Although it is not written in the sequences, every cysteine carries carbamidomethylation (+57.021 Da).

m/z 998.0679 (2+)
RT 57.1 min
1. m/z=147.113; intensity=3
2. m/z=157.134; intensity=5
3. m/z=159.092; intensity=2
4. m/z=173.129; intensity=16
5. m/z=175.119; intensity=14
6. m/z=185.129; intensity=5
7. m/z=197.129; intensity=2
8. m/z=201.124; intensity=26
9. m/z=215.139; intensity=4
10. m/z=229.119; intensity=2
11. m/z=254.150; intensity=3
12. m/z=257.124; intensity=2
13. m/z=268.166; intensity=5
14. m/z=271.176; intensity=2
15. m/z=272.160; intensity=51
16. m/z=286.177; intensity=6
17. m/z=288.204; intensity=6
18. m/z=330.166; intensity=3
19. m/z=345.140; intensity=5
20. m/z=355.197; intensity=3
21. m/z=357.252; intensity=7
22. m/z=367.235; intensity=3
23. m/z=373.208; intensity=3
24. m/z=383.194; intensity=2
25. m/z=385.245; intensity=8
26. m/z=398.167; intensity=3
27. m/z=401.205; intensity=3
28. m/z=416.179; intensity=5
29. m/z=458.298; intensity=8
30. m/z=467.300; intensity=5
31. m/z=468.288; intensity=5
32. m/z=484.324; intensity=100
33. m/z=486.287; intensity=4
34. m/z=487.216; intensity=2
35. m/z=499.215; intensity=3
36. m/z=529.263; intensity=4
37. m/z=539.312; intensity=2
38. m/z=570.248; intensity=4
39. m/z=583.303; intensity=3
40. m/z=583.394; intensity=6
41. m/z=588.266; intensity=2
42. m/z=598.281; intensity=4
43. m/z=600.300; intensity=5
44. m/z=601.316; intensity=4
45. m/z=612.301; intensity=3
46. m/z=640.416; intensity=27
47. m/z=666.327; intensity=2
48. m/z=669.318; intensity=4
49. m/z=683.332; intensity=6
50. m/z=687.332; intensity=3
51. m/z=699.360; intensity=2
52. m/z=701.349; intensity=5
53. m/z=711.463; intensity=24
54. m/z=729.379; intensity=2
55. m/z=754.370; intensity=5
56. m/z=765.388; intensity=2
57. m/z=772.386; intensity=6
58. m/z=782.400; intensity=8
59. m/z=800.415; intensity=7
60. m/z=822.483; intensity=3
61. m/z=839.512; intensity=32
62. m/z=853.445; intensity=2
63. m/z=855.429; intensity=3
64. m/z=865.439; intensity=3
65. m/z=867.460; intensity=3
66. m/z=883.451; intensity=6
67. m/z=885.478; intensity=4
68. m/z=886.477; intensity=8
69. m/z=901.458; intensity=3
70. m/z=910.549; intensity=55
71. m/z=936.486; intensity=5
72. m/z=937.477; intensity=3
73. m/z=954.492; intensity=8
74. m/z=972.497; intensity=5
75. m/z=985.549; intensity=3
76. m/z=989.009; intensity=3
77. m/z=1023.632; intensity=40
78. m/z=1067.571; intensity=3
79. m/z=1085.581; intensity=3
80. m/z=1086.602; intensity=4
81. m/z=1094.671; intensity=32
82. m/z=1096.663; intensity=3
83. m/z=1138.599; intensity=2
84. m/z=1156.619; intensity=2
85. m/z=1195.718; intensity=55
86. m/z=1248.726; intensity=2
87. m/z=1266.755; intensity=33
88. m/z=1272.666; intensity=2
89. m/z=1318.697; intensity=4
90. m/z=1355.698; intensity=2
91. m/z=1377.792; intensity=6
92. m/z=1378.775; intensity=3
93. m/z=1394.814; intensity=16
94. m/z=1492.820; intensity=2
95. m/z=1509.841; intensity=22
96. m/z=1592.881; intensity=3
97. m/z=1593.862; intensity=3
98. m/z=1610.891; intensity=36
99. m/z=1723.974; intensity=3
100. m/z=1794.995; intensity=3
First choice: TVAITDQATALAQAGVPVIR
Match confidence: very strong
Modifications: none
Elemental formula: C87H151N25O28
Theoretical neutral mass: 1994.1160 Da
Mass error: +2.6 ppm
Explained intensity: 80%
Backbone bonds with an ion: 16 of 19
Neutral mass: 1994.121 Da
Residues whose order the peaks leave open: T1-V2, Q13-A14, P17-V18
Labelled peaks:
175.12: y1
288.20: y2
484.32: y4
583.39: y5
640.42: y6
839.51: y8
910.55: y9
1023.63: y10
1094.67: y11
1195.72: y12
1266.76: y13
1394.81: y14
1509.84: y15
1610.89: y16
1723.97: y17
1795.00: y18
201.12: b2
272.16: b3
385.25: b4
601.32: b6
729.38: b7
800.42: b8
901.46: b9
972.50: b10
1085.58: b11
1156.62: b12
271.18: y2-17
467.30: y4-17
822.48: y8-17
1377.79: y14-17
1492.82: y15-17
1592.88: y16-18
1593.86: y16-17
254.15: b3-18
367.24: b4-18
782.40: b8-18
883.45: b9-18
954.49: b10-18
1067.57: b11-18
173.13: a2
357.25: a4
157.13: int AI-28
185.13: int AI
197.13: int VP
215.14: int IT
257.12: int QAG
268.17: int AIT-18
286.18: int AIT
330.17: int ITD
345.14: int TDQ
401.21: int AITD
416.18: int TDQA

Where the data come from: Digest: trypsin. Analysis was carried out on Q Exactive HF.